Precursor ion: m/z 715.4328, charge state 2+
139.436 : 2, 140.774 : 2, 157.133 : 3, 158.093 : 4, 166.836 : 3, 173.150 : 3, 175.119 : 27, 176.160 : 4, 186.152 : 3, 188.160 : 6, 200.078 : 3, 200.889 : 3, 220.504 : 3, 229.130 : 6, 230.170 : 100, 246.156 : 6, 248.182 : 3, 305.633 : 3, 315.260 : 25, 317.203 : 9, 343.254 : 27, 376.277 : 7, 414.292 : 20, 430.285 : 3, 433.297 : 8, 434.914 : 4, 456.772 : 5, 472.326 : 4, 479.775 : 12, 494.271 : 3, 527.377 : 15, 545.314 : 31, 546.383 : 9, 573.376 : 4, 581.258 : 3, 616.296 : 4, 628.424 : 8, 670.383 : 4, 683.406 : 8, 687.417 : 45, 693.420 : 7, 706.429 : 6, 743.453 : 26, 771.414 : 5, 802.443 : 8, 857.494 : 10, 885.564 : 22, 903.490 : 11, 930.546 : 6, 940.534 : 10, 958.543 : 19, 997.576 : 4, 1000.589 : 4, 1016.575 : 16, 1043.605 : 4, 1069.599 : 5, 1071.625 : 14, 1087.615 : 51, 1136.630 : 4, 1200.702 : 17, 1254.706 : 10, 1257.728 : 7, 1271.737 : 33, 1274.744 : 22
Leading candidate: [+229.1629]-IALTDNTLIAR (secure, 99%)
Mods: a TMT 6/10/11-plex tag on the N-terminus
Error: +0.5 ppm
Share of listed intensity explained: 63%
Bond coverage: 10 of 10
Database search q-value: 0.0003
Measured neutral mass: 1428.851 Da
Order not fixed by the main ion series: none
What each peak is:
175.119,y1+
246.156,y2+
472.326,y4+
573.376,y5+
687.417,y6+
802.443,y7+
903.490,y8+
1016.575,y9+
1087.615,y10+
343.254,b1+
414.292,b2+
527.377,b3+
628.424,b4+
743.453,b5+
857.494,b6+
958.543,b7+
1071.625,b8+
158.093,y1-NH3+
229.130,y2-NH3+
670.383,y6-NH3+
1069.599,y10-H2O+
940.534,b7-H2O+
315.260,a1+
930.546,a7+
706.429,precursor-H2O++
230.170,intact tag

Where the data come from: The sample material stems from Canis lupus familiaris. The sample: strain: MDCK-II. Protein cleavage by trypsin. Source instrument: Orbitrap Fusion Lumos.